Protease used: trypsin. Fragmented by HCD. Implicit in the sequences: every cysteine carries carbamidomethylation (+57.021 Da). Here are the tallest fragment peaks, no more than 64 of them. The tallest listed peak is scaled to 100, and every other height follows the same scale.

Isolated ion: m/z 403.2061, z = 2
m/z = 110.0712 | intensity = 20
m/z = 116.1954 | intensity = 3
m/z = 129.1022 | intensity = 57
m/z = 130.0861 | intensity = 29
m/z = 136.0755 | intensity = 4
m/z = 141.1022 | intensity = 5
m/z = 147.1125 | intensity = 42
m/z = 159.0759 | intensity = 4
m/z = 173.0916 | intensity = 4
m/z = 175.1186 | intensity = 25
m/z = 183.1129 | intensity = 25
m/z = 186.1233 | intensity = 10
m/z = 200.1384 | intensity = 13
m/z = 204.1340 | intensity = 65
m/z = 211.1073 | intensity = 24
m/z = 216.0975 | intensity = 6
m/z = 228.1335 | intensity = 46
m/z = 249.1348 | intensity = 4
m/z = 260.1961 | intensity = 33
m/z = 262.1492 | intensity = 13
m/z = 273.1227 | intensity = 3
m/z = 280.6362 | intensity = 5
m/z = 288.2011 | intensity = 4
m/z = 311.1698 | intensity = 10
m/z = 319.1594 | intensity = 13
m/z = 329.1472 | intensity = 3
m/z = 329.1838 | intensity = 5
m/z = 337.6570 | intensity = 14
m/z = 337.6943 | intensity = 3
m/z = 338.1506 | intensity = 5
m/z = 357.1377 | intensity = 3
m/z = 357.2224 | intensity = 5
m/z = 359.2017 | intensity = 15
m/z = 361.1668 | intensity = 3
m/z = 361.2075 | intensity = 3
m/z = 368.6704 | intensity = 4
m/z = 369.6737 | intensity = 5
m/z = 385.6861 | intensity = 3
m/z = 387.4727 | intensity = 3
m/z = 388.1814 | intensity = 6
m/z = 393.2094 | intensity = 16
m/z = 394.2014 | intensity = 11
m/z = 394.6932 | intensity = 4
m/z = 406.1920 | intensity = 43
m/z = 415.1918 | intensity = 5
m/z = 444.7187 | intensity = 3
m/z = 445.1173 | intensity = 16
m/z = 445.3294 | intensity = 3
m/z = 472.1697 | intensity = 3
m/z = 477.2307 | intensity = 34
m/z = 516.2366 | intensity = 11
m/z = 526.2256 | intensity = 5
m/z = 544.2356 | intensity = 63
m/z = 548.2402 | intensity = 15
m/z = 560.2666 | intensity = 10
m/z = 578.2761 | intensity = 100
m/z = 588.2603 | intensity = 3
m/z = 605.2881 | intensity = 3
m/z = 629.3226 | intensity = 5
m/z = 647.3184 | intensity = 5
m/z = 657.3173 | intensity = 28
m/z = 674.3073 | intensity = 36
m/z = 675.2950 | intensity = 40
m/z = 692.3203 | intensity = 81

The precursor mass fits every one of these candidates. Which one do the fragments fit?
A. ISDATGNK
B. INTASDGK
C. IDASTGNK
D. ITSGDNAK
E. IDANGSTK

Candidate B. For the b and y ions, the match counts are 3 for A, 9 for B, 2 for C, 3 for D and 2 for E.

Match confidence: almost certain, 99%
Annotated peaks:
* 578.2761 = y6
* 692.3203 = y7
* 204.1340 = y2
* 129.1022 = y1-18
* 228.1335 = b2
* 406.1920 = y4
* 147.1125 = y1
* 675.2950 = y7-17
* 674.3073 = y7-18
* 477.2307 = y5
* 130.0861 = y1-17
* 211.1073 = b2-17
* 337.6570 = y7-18^2+
* 319.1594 = y3
* 200.1384 = a2
* 394.2014 = precursor-18^2+
* 560.2666 = y6-18
* 186.1233 = y2-18
* 311.1698 = b3-18
* 388.1814 = y4-18
* 216.0975 = int. NT
* 338.1506 = y7-17^2+
* 329.1838 = b3
* 280.6362 = y6-18^2+
* 173.0916 = int. TA
* 159.0759 = int. AS
* 394.6932 = precursor-17^2+